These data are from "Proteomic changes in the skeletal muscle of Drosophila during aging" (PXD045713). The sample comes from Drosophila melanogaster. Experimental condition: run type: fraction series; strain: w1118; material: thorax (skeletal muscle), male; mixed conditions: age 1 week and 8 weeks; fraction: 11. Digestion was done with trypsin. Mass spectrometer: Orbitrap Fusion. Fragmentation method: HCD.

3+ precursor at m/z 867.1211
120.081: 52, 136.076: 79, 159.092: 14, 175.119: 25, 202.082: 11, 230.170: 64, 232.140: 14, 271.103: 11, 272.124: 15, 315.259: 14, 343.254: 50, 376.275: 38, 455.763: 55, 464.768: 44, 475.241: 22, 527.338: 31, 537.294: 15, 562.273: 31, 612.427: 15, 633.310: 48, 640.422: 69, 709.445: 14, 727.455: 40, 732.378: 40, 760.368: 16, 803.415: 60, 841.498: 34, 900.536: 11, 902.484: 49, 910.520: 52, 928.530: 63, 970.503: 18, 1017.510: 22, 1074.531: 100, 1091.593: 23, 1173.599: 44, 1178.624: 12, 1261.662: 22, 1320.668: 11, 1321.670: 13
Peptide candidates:
- [TMT6plex]-LPSISNSYSTFVGDVAVASGWGR (99%)
Modifications: a TMT 6/10/11-plex tag on the N-terminus | Calculated mass: 2598.3281 Da | Bonds covered: 20 of 22 | Order not fixed by the main ion series: P2-S3, G20-W21
Peak labels: 1074.531 (y11); 136.076 (Y immonium); 640.422 (b4); 230.170 (whole tag); 928.530 (b7); 803.415 (y8); 120.081 (F immonium); 910.520 (b7-H2O); 343.254 (b1); 902.484 (y9); 633.310 (y6); 1173.599 (y12); 727.455 (b5); 732.378 (y7); 841.498 (b6); 562.273 (y5); 527.338 (b3); 175.119 (y1); 1091.593 (b8); 1261.662 (b10-H2O); 1017.510 (y10); 475.241 (y4); 272.124 (int VGD); 612.427 (a4); 232.140 (y2); 315.259 (a1); 159.092 (W immonium); 709.445 (b5-H2O); 1321.670 (y13 isotope); 1178.624 (b9); 900.536 (a7); 202.082 (int SN); 1320.668 (y13)